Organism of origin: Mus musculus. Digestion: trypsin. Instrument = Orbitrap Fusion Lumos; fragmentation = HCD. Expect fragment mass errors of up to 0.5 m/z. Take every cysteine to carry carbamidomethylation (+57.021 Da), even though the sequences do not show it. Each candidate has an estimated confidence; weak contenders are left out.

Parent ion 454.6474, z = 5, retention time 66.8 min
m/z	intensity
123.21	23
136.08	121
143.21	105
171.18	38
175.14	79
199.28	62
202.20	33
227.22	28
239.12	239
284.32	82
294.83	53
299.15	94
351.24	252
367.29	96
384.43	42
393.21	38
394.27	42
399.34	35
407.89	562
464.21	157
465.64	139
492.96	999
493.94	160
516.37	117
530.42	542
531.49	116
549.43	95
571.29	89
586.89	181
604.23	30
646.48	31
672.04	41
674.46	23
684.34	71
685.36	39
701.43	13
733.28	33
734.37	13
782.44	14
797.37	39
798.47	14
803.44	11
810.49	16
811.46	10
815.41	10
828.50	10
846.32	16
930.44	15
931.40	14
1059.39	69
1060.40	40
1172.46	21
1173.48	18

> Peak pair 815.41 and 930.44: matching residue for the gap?
For a gap of 115.03, the match is aspartate (D), with residue mass 115.03.

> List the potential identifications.
YYHLTHDELIGLLLQRER, probability 99%

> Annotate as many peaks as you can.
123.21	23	unknown
136.08	121	imm(Y)
143.21	105	unknown
171.18	38	unknown
175.14	79	y1
199.28	62	unknown
202.20	33	unknown
227.22	28	unknown
239.12	239	unknown
284.32	82	unknown
294.83	53	y4^2
299.15	94	a2
351.24	252	y5^2
367.29	96	unknown
384.43	42	unknown
393.21	38	unknown
394.27	42	unknown
399.34	35	unknown
407.89	562	y6^2
464.21	157	b3
465.64	139	b7^2
492.96	999	y8^2
493.94	160	unknown
516.37	117	unknown
530.42	542	b8^2
531.49	116	unknown
549.43	95	y9^2
571.29	89	y4-NH3
586.89	181	b9^2
604.23	30	b15^3
646.48	31	unknown
672.04	41	b11^2
674.46	23	unknown
684.34	71	y5-NH3
685.36	39	y5-NH3 M+1
701.43	13	y5
733.28	33	unknown
734.37	13	unknown
782.44	14	unknown
797.37	39	unknown
798.47	14	unknown
803.44	11	unknown
810.49	16	unknown
811.46	10	unknown
815.41	10	b6
828.50	10	unknown
846.32	16	unknown
930.44	15	b7
931.40	14	unknown
1059.39	69	b8
1060.40	40	b8 M+1
1172.46	21	b9
1173.48	18	b9 M+1

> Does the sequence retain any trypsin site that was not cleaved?
Total missed: 1 (after R16).

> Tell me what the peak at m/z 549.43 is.
m/z 549.43 is due to y9^2, that is, the last 9 residues (IGLLLQRER), charge 2+.

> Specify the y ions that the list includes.
y1, y4, y5, y6, y8 and y9.

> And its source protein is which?
Rab11 family-interacting protein 5 (Rab11fip5, Q8R361), residues 589 to 606.